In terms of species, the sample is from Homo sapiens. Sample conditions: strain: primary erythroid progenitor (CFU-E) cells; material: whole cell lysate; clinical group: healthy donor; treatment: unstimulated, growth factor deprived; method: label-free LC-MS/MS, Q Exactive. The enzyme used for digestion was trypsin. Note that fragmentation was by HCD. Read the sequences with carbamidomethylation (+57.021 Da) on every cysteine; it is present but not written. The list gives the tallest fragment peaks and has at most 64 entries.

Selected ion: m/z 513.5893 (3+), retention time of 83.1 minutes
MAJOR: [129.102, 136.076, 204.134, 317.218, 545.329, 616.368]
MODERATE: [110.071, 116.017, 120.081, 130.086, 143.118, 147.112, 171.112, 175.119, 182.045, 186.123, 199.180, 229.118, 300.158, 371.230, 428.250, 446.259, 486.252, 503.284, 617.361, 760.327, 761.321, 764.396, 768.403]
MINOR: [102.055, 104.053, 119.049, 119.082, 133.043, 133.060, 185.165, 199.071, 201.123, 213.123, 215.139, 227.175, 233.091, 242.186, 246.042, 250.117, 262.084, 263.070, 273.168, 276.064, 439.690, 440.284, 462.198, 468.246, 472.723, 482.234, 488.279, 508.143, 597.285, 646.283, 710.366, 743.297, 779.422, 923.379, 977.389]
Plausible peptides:
#1 KLEN(+0.98)CNYAVELGK, probability 50%
#2 KIEN(+0.98)CNYAVELGK, probability 50%
Mass alone cannot separate the I and L versions.
Measured neutral mass: 1537.746 Da
Peak identities (best match):
| m/z | ion |
|---|---|
| 102.055 | imm E |
| 129.102 | y1-H2O |
| 130.086 | y1-NH3 |
| 133.043 | imm C(cam) |
| 136.076 | imm Y |
| 143.118 | int(AV-CO) |
| 147.112 | y1 |
| 171.112 | int(AV) |
| 186.123 | y2-H2O |
| 201.123 | int(VE-CO) |
| 204.134 | y2 |
| 229.118 | int(VE) |
| 242.186 | b2 |
| 273.168 | y5++ |
| 276.064 | int(N(+0.98)C) |
| 317.218 | y3 |
| 371.230 | b3 |
| 428.250 | y4-H2O |
| 446.259 | y4 |
| 462.198 | b7++ |
| 468.246 | b4-H2O |
| 486.252 | b4 |
| 545.329 | y5 |
| 616.368 | y6 |
| 646.283 | b5 |
| 743.297 | b6-NH3 |
| 760.327 | b6 |
| 779.422 | y7 |
| 923.379 | b7 |
| 977.389 | b8-NH3 |